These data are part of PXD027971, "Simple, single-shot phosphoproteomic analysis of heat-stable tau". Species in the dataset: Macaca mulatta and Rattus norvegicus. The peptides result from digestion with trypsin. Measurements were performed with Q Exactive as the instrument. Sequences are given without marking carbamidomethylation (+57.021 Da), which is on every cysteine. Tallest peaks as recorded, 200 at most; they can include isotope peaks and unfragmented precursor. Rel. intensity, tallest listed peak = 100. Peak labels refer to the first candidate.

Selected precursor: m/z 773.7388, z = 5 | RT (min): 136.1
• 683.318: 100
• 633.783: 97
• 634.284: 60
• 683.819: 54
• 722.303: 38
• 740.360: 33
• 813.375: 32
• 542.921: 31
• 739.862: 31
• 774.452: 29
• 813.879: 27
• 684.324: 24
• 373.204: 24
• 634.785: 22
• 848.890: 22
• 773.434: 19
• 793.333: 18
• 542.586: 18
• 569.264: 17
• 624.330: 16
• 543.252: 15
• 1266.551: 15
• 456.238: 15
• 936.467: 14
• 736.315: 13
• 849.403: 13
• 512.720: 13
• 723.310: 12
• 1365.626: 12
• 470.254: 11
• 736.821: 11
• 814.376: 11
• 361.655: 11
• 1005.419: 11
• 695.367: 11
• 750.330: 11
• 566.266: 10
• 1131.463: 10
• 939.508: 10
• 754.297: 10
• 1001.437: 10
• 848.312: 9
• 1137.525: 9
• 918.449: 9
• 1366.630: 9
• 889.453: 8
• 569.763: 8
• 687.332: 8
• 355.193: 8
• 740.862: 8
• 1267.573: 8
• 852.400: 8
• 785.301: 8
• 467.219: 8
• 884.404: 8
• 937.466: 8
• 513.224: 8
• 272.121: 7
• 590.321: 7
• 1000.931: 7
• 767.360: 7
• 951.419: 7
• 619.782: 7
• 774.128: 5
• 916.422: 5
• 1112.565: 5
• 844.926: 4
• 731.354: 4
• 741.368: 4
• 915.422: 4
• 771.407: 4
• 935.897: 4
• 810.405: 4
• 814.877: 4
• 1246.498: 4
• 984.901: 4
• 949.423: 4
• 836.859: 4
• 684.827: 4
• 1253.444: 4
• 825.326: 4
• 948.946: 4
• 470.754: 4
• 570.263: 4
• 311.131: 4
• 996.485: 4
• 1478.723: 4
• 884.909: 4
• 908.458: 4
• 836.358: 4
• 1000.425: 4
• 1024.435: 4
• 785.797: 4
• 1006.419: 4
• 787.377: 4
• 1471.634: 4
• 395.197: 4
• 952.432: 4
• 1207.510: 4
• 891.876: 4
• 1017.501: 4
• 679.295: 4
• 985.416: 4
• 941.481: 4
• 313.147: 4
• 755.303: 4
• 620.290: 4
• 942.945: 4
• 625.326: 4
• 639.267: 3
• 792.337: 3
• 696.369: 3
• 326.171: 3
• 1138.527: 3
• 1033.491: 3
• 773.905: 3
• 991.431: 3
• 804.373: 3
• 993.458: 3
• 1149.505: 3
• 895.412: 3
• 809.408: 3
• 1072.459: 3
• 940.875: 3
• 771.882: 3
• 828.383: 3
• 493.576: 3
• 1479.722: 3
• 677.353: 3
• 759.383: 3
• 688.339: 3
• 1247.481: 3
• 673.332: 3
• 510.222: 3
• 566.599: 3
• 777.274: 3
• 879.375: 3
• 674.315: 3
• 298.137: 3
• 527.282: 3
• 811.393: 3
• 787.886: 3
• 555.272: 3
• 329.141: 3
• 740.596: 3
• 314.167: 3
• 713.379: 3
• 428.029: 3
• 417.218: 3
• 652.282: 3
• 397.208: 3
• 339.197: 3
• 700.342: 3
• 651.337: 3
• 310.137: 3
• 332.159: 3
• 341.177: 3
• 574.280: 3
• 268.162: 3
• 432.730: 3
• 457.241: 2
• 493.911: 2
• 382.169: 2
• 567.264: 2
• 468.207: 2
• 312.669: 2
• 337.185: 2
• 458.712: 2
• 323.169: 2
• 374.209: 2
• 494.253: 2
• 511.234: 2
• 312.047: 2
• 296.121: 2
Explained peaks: 272.121: internal AAE, 298.137: internal AEP, 311.131: internal EAQ-H2O, 312.669: y6-H3PO4++, 326.171: b5++, 329.141: internal EAQ, 332.159: internal LM(ox)A, 341.177: internal PKD, 355.193: y3-H2O, 361.655: y6++, 373.204: y3, 374.209: y3 13C, 417.218: b3, 456.238: y4-H3PO4, 457.241: y4-H3PO4 13C, 493.576: b12+++, 493.911: b12+++ 13C, 512.720: b8++, 513.224: b8++ 13C, 527.282: y5-H3PO4, 542.586: b13+++, 542.921: b13+++ 13C, 543.252: b13+++ 13C2, 566.266: b14+++, 566.599: b14+++ 13C, 569.264: b9++, 569.763: b9++ 13C, 570.263: b9++ 13C2, 624.330: y6-H3PO4, 633.783: b10++, 634.284: b10++ 13C, 634.785: b10++ 13C2, 651.337: b5, 674.315: b11-H2O++, 683.318: b11++, 683.819: b11++ 13C, 684.324: b11++ 13C2, 684.827: b11++ 13C3, 695.367: y7-H3PO4, 696.369: y7-H3PO4 13C, 722.303: y6, 723.310: y6 13C, 731.354: b12-NH3++, 736.315: y14-H3PO4++, 736.821: y14-H3PO4++ 13C, 739.862: b12++, 740.360: b12++ 13C, 740.862: b12++ 13C2, 741.368: b12++ 13C3, 785.301: y14++, 785.797: y14++ 13C, 793.333: y7, 804.373: b13-H2O++, 813.375: b13++, 813.879: b13++ 13C, 814.376: b13++ 13C2, 814.877: b13++ 13C3, 836.358: y16-H3PO4++, 836.859: y16-H3PO4++ 13C, 848.890: b14++, 884.404: b15++, 884.909: b15++ 13C, 935.897: y18-H3PO4++, 948.946: b16++, 984.901: y18++, 1000.425: y19-H3PO4++, 1000.931: y19-H3PO4++ 13C, 1001.437: y19-H3PO4++ 13C2, 1005.419: y9, 1006.419: y9 13C, 1024.435: b8, 1131.463: y11-H3PO4, 1137.525: b9, 1138.527: b9 13C, 1246.498: y12-H3PO4, 1266.551: b10, 1365.626: b11, 1366.630: b11 13C, 1471.634: y14-H3PO4, 1478.723: b12, 1479.722: b12 13C
Possible sequences:
#1 RPYPHDEELEVLM(ox)AAEAQAEPKDGS(ph)PDAPAT(ph)PEK [99%]
Modifications: oxidation on M13, phosphorylation on S25 and phosphorylation on T31 | Precursor error: -1.6 ppm | Intensity explained: 70% | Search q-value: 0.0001 | Source protein: Microtubule-associated protein 2 (Map2, P15146) | Protein's organism: Rattus norvegicus | Order not fixed by the main ion series: R1-Y3, P4-H5, D6-E8, A17-E20, P21-S25, P26-D27, P29-T31, P32-K34